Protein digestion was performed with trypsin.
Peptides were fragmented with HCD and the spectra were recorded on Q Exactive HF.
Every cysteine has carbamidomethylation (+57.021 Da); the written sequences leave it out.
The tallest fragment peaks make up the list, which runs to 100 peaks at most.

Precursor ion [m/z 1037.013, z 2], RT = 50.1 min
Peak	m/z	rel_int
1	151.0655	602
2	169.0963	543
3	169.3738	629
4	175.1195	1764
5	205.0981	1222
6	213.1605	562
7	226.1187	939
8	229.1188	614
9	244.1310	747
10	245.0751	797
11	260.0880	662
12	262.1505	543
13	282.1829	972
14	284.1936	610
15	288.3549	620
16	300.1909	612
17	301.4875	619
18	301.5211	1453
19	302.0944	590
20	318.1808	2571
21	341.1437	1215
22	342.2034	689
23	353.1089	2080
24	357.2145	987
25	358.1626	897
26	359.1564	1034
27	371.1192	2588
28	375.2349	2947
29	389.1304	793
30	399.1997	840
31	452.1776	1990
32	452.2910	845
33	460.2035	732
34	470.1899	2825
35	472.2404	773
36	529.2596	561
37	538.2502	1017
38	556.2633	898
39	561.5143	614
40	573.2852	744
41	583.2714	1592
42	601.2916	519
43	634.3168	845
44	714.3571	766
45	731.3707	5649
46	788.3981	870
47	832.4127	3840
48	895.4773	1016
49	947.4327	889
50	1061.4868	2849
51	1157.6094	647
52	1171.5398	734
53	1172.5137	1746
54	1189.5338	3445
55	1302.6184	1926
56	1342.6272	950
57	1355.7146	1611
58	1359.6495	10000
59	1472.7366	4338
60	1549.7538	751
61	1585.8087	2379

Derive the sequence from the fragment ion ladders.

Precursor m/z 1037.013, charge 2+, neutral mass 2072.011 Da.

For the y series, read from the C-terminus and start from water plus a proton (19.018):
y1 175.1195: +156.1017 = R
y2 262.1505: +87.0310 = S
y3 375.2349: +113.0844 = L/I
y? 634.3168: +259.0819 = a gap that could be C(+57.02) + V, or M + Q
y? 731.3707: +97.0539 = P
y? 832.4127: +101.0420 = T
y? 947.4327: +115.0200 = D
y? 1061.4868: +114.0541 = N
y? 1189.5338: +128.0470 = Q
y? 1302.6184: +113.0846 = L/I
y? 1359.6495: +57.0311 = G
y? 1472.7366: +113.0871 = L/I
y? 1585.8087: +113.0721 = L/I
End of the y ladder to MH+: 487.21 = a gap (residues unknown)

The b ions, taken from the N-terminus, build up from a proton (1.007):
b2 245.0751: +244.0678 = a gap that could be D + E
b3 302.0944: +57.0193 = G
b4 389.1304: +87.0360 = S
b6 601.2916: +212.1612 = a gap that could be L/I + V
b7 714.3571: +113.0655 = L/I
b? 1342.6272: +628.2701 = a gap (residues unknown)

Between the cleavages of b 389.1304 and y 1585.8087, by the precursor mass: 99.09 = V

Sequence with mass gaps: [244.0678]GSVLLGLQNDTP[259.0819]LSR. L stands for leucine or isoleucine, which have the same mass.

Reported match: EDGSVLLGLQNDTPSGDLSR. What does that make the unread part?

- ED: calculated 244.070, observed 244.0678
- SGD: calculated 259.080, observed 259.0819
Calculated mass 2072.002 Da; observed 2072.011 Da.

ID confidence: 99%
What each peak is: 175.1195 -> y1, 213.1605 -> VL internal, 226.1187 -> GSV-H2O internal, 229.1188 -> DL internal, 244.1310 -> GSV internal, 245.0751 -> b2, 260.0880 -> DGS internal, 262.1505 -> y2, 282.1829 -> SVL-H2O internal, 300.1909 -> SVL internal, 302.0944 -> b3, 357.2145 -> GSVL internal, 359.1564 -> DGSV internal, 371.1192 -> b4-H2O, 375.2349 -> y3, 389.1304 -> b4, 470.1899 -> b5-H2O, 573.2852 -> a6, 583.2714 -> b6-H2O, 601.2916 -> b6, 634.3168 -> y6, 714.3571 -> b7, 731.3707 -> y7, 832.4127 -> y8, 947.4327 -> y9, 1061.4868 -> y10, 1171.5398 -> y11-H2O, 1172.5137 -> y11-NH3, 1189.5338 -> y11, 1302.6184 -> y12, 1342.6272 -> b13, 1359.6495 -> y13, 1472.7366 -> y14, 1585.8087 -> y15